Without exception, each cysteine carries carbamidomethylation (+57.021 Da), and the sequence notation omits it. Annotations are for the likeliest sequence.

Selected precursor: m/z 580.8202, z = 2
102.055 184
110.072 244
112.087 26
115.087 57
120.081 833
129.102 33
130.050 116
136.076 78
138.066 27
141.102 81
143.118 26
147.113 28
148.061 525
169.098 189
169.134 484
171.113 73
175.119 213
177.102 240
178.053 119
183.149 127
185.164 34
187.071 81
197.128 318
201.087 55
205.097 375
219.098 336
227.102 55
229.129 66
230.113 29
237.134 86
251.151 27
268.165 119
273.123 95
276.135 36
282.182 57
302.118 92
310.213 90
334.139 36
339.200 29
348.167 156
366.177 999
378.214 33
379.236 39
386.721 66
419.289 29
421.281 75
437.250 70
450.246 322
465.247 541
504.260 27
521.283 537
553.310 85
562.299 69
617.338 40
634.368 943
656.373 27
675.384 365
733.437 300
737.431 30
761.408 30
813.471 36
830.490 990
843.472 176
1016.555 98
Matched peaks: y1 at 148.061 | y2 at 219.098 | b3 at 366.177 | b4 at 465.247 | b5 at 562.299 | b6 at 675.384 | b7++ at 386.721 | b8 at 843.472 | y1-H2O at 130.050 | y2-H2O at 201.087 | b3-H2O at 348.167 | a4 at 437.250 | internal PAV at 268.165 | internal IPA at 282.182 | internal VPI at 310.213 | internal PAVA at 339.200 | internal PIPA at 379.236 | immonium E at 102.055 | immonium H at 110.072
Top hit: DLHVPIPAVAE
Confidence: 99%
Lower-ranked matches: nothing close
Modifications: none | Elemental formula: C53H85N13O16 | Explained intensity: 36% | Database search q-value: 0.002 | Protein: Immunoglobulin heavy constant mu (Ighm, P01872) | Position in protein: 98-108 | Order not fixed by the main ion series: D1-H3

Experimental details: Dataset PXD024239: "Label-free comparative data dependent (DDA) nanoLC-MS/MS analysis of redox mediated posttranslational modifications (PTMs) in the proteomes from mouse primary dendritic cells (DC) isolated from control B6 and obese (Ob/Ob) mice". The material is from Mus musculus. Protein cleavage by trypsin. The mass spectrometer used for acquisition was Q Exactive HF.